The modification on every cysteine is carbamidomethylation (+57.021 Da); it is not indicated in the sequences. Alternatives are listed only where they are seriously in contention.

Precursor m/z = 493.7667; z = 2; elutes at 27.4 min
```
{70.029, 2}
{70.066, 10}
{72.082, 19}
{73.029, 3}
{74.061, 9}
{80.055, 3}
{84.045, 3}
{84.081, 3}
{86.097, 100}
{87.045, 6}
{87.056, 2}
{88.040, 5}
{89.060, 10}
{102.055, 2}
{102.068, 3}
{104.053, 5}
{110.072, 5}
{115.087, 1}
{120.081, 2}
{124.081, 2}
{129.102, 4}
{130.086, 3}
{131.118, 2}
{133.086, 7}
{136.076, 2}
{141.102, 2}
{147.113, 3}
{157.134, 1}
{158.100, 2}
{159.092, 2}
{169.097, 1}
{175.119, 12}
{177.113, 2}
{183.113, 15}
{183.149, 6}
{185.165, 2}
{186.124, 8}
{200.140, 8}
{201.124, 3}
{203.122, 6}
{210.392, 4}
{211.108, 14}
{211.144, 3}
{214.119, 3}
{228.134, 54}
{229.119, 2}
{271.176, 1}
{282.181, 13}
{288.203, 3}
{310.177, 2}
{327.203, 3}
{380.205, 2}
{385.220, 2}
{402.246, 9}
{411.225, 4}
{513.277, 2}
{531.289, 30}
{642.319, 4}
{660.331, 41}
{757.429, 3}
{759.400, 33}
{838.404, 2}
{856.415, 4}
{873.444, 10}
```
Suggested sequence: LNVEENIR (99%)
Modified residues: none
Elemental formula: C41H71N13O15
Explained intensity: 71%
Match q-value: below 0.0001
Measured neutral mass: 985.519 Da
Residues the ladder does not order: none
Identified fragments: 175.119 -> y1 | 288.203 -> y2 | 402.246 -> y3 | 531.289 -> y4 | 660.331 -> y5 | 759.400 -> y6 | 380.205 -> y6(2+) | 873.444 -> y7 | 228.134 -> b2 | 327.203 -> b3 | 271.176 -> y2-17 | 385.220 -> y3-17 | 513.277 -> y4-18 | 642.319 -> y5-18 | 856.415 -> y7-17 | 211.108 -> b2-17 | 310.177 -> b3-17 | 200.140 -> a2 | 186.124 -> int(NV-28) | 201.124 -> int(VE-28) | 214.119 -> int(NV) | 229.119 -> int(VE) | 72.082 -> imm V | 84.045 -> imm E-18 | 86.097 -> imm L/I | 87.056 -> imm N | 102.055 -> imm E

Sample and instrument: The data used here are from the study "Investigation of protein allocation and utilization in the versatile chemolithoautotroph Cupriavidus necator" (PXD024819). Sample from Cupriavidus necator H16. Recorded for this sample: strain: H16 (DSM 428); genome: GCA_000009285.2; material: whole cells; setting: chemostat steady state; medium: minimal medium, ammonium limitation (fructose carbon source); dilution rate: 0.25 per hour. Digest: trypsin. For these measurements the instrument was Q Exactive HF and fragmentation was done by HCD.